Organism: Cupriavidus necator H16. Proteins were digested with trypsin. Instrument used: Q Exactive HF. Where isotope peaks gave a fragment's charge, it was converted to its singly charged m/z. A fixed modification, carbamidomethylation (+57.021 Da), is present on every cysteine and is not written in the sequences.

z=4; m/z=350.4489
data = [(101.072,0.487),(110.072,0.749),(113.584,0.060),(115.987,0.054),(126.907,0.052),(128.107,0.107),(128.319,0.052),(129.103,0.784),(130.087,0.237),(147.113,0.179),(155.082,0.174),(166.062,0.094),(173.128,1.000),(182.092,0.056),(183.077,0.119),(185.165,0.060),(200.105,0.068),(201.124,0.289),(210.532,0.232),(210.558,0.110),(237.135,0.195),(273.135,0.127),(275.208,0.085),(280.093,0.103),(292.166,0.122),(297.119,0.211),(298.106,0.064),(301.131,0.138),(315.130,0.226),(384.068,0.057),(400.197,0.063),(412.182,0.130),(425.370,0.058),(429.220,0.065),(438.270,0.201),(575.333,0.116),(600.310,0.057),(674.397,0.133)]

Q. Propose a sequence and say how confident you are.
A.
#1 QADPLSLVHYKK	almost certain

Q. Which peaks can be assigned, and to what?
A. 101.072 a(1), 110.072 imm. H, 129.103 y(1)-H2O, 130.087 y(1)-NH3, 147.113 y(1), 173.128 LS-CO internal, 182.092 b(2)-H2O, 183.077 b(2)-NH3, 200.105 b(2), 201.124 LS internal, 237.135 VH internal, 273.135 HY-CO internal, 275.208 y(2), 292.166 YK internal, 297.119 b(3)-H2O, 298.106 b(3)-NH3, 301.131 HY internal, 315.130 b(3), 400.197 VHY internal, 412.182 b(4), 438.270 y(3), 575.333 y(4), 674.397 y(5)

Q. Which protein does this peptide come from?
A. Large ribosomal subunit protein uL4 (rplD, Q0K620), residues 179 to 190.

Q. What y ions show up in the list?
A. y1, y2, y3, y4 and y5.